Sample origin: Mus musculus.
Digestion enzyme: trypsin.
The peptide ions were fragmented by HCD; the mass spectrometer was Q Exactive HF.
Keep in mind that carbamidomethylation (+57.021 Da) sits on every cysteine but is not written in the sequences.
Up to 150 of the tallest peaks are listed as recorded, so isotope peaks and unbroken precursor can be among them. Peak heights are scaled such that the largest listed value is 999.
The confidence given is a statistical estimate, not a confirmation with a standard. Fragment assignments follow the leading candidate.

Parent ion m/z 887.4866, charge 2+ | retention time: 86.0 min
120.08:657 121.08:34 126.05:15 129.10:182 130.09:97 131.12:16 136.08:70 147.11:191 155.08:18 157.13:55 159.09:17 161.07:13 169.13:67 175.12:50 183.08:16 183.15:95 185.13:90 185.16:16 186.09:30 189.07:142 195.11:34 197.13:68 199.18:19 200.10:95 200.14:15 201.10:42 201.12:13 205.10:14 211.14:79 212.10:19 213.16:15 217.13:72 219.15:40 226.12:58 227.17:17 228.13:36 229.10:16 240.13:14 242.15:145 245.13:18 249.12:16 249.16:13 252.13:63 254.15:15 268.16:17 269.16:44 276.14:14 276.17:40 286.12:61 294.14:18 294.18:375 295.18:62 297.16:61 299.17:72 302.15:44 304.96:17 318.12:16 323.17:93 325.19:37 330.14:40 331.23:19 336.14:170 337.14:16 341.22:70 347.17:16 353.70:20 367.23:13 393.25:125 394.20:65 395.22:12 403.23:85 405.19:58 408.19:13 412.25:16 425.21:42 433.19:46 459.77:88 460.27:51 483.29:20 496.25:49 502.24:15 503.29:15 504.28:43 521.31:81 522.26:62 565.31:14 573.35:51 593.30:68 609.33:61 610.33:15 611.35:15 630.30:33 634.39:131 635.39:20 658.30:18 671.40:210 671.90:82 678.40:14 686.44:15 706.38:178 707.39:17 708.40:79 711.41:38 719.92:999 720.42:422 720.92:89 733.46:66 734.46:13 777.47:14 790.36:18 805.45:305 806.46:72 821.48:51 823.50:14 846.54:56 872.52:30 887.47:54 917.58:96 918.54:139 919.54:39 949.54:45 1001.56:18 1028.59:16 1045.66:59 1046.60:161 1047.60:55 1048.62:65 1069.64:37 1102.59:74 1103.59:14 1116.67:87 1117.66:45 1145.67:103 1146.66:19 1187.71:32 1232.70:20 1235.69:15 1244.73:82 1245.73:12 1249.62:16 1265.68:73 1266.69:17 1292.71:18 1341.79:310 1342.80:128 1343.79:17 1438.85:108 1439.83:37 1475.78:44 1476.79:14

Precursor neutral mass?
1772.959 Da, obtained as 2 × (m/z − 1.00728).

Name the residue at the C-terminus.
Lysine, symbol K.

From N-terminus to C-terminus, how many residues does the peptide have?
Number of residues: 17.

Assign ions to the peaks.
120.08  imm(F)
121.08  imm(F) M+1
129.10  y1-H2O
130.09  y1-NH3
147.11  y1
155.08  int. PG
157.13  int. AL-CO
161.07  a2
185.13  int. AL
185.16  int. LV-CO
189.07  b2
195.11  int. PP
200.10  int. AQ
200.14  int. QV-CO
205.10  int. GF
213.16  int. LV
217.13  int. FP-CO
226.12  int. PGA
228.13  int. QV
242.15  int. LQ
245.13  int. FP
252.13  int. PPG
276.17  y2-H2O
294.18  y2
297.16  int. PGAA
302.15  int. GFP
318.12  b3-H2O
323.17  int. PPGA
336.14  b3
341.22  int. VLQ
393.25  y3
405.19  a4
412.25  int. QALV
425.21  int. PGAAQ
433.19  b4
496.25  int. PGAAQA
503.29  y4-H2O
504.28  y4-NH3
521.31  y4
634.39  y5
635.39  y5 M+1
658.30  b7
671.40  y13^2+
671.90  y13^2+ M+1
711.41  y14-NH3^2+
719.92  y14^2+
720.42  y14^2+ M+1
733.46  y6
734.46  y6 M+1
846.54  y7
917.58  y8
1116.67  y10
1187.71  y11
1244.73  y12
1245.73  y12 M+1
1341.79  y13
1342.80  y13 M+1
1438.85  y14

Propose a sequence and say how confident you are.
MGFPPGAAQALVLQVFK
Confidence: 99%
Not ruled out: none close

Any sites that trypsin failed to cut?
There are none.

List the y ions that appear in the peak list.
y1, y2, y3, y4, y5, y6, y7, y8, y10, y11, y12, y13 and y14.

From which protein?
NudC domain-containing protein 3 (Nudcd3, Q8R1N4), residues 51 to 67.